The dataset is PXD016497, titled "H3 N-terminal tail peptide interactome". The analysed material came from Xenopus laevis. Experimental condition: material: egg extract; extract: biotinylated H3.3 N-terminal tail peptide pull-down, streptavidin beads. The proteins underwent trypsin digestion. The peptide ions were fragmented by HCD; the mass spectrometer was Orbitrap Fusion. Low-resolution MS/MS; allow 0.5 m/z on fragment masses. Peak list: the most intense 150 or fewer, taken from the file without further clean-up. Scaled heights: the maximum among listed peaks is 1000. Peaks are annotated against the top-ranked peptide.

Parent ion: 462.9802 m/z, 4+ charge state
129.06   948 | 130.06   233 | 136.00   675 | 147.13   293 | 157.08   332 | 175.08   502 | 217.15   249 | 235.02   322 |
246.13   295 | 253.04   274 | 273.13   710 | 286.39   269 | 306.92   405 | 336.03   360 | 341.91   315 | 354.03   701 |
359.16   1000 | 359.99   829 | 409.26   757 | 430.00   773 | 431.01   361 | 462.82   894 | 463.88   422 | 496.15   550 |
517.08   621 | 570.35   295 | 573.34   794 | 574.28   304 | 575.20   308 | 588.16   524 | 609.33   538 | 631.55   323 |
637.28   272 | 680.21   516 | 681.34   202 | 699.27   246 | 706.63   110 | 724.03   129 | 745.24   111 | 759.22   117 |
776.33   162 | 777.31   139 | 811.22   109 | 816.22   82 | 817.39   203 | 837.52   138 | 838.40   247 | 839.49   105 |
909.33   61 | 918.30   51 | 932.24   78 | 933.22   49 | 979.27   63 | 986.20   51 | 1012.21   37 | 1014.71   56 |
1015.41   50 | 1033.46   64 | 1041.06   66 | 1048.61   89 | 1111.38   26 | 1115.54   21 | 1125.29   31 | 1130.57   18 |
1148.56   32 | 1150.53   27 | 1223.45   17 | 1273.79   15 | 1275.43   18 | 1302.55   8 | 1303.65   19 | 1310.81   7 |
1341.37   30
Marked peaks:
175.08 → y1+ +R
246.13 → y2+ +A
359.16 → y3+ +L
496.15 → y4+ +H
609.33 → y5+ +L
680.21 → y6+ +A
817.39 → y7+ +H
918.30 → y8+ +T
306.92 → y8+++
1033.46 → y9+ +D
1148.56 → y10+ +D
575.20 → y10++
631.55 → y11++ +L
354.03 → b3+ +TDH
588.16 → b5+ +YA
816.22 → b7+ +LD
157.08 → y1-H2O+
1015.41 → y9-H2O+
336.03 → b3-H2O+
136.00 → Imm-Y
681.34 → y6+ isotope
Assignment: TDHYALDDTHALHLAR - confident, 99%
Theoretical neutral mass: 1847.8915 Da; Explained intensity: 38%; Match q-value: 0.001; Precursor neutral mass: 1847.892 Da; Termini: one end was not made by the enzyme